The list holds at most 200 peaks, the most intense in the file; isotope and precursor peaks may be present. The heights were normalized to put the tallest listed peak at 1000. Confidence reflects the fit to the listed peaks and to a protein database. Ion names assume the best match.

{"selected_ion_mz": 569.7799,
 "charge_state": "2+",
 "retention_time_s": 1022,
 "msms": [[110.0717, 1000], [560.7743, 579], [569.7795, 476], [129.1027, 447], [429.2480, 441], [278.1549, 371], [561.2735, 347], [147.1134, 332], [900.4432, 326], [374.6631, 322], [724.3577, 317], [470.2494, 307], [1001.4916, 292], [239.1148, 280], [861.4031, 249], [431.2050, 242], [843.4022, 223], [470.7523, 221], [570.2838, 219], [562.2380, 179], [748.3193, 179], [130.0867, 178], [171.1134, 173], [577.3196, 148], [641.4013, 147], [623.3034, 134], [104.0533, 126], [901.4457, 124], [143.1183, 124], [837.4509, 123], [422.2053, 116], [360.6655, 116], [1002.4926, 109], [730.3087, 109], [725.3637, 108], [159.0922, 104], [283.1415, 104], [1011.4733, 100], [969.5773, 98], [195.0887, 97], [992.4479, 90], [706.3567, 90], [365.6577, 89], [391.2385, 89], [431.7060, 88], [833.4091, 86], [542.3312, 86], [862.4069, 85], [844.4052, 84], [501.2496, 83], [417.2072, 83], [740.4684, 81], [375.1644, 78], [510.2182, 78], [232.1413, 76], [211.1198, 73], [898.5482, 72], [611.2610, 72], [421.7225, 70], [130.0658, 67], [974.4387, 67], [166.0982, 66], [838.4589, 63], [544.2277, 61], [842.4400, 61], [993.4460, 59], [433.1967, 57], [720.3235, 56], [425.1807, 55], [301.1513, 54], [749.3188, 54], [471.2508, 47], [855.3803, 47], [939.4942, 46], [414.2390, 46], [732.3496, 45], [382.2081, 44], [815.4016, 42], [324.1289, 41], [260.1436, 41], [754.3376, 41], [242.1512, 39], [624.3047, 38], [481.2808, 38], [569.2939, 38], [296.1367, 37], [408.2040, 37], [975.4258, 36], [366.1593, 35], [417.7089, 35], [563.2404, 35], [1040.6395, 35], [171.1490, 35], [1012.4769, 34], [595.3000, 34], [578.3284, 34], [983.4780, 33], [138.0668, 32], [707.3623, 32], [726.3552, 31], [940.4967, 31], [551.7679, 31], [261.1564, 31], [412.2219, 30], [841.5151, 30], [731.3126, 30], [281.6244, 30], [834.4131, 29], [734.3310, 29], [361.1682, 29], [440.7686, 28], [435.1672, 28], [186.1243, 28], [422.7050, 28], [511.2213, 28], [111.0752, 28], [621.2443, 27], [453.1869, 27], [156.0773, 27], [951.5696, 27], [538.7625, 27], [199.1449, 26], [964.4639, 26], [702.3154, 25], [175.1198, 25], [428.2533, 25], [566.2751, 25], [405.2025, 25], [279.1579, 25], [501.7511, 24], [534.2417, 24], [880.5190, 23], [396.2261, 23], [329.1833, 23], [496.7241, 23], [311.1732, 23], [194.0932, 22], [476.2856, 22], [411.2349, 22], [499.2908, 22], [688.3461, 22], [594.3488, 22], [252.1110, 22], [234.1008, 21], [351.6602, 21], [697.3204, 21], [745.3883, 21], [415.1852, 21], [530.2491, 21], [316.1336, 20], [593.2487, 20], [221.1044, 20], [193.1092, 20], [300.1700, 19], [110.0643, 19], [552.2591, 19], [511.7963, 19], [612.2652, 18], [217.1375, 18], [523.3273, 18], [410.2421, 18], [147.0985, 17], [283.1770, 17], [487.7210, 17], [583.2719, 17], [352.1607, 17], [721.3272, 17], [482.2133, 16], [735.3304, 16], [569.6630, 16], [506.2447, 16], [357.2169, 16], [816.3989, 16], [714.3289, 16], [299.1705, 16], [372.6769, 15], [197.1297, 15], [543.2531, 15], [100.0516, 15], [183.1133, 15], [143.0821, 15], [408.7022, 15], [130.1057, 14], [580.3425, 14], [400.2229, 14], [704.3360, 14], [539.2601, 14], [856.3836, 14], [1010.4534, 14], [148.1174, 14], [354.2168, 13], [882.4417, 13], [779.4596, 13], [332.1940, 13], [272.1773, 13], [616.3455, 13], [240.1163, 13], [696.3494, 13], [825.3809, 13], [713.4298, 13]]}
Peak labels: 147.1134 y1; 278.1549 y2; 391.2385 y3; 577.3196 y4; 706.3567 y5; 900.4432 y7; 1001.4916 y8; 501.2496 y8^2; 239.1148 b2; 296.1367 b3; 433.1967 b4; 562.2380 b5; 281.6244 b5^2; 748.3193 b6; 374.6631 b6^2; 861.4031 b7; 431.2050 b7^2; 992.4479 b8; 496.7241 b8^2; 129.1027 y1-H2O; 130.0867 y1-NH3; 260.1436 y2-H2O; 688.3461 y5-H2O; 983.4780 y8-H2O; 221.1044 b2-H2O; 415.1852 b4-H2O; 544.2277 b5-H2O; 730.3087 b6-H2O; 365.6577 b6-H2O^2; 974.4387 b8-H2O; 487.7210 b8-H2O^2; 211.1198 a2; 405.2025 a4; 534.2417 a5; 720.3235 a6; 833.4091 a7; 560.7743 parent-H2O^2; 569.7795 parent^2; 195.0887 internal GH; 272.1773 internal WL-CO; 300.1700 internal WL; 324.1289 internal GHE; 425.1807 internal TGHE; 453.1869 internal HEW; 566.2751 internal HEWL; 104.0533 imm. M; 110.0717 imm. H; 159.0922 imm. W; 111.0752 imm. H iso1; 130.1057 y1-H2O iso1; 148.1174 y1 iso1; 240.1163 b2 iso1; 279.1579 y2 iso1; 366.1593 b6-H2O^2 iso1; 375.1644 b6^2 iso1; 431.7060 b7^2 iso1; 501.7511 y8^2 iso1; 561.2735 parent-H2O^2 iso1; 563.2404 b5 iso1; 570.2838 parent^2 iso1; 578.3284 y4 iso1; 707.3623 y5 iso1; 721.3272 a6 iso1; 731.3126 b6-H2O iso1; 749.3188 b6 iso1; 834.4131 a7 iso1; 862.4069 b7 iso1; 901.4457 y7 iso1; 993.4460 b8 iso1; 1002.4926 y8 iso1
Ranking:
1. HTGHEWLMK (confidence 99%)
Calculated monoisotopic mass: 1137.5389 Da; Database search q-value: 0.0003; Neutral mass: 1137.545 Da; Specificity: one end was not made by the enzyme; Residues whose order the peaks leave open: none

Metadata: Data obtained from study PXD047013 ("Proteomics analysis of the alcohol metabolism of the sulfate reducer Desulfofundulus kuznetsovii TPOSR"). The sample derives from Desulfofundulus sp. TPOSR. Recorded for this sample: strain: TPOSR (DSM 110707); genome: GCF_011393055.1; material: cells; treatment: lactate (20 mM) as electron donor; time: mid-exponential phase. Proteolysis was carried out with trypsin. Run on Orbitrap Exploris 480, fragmented with HCD.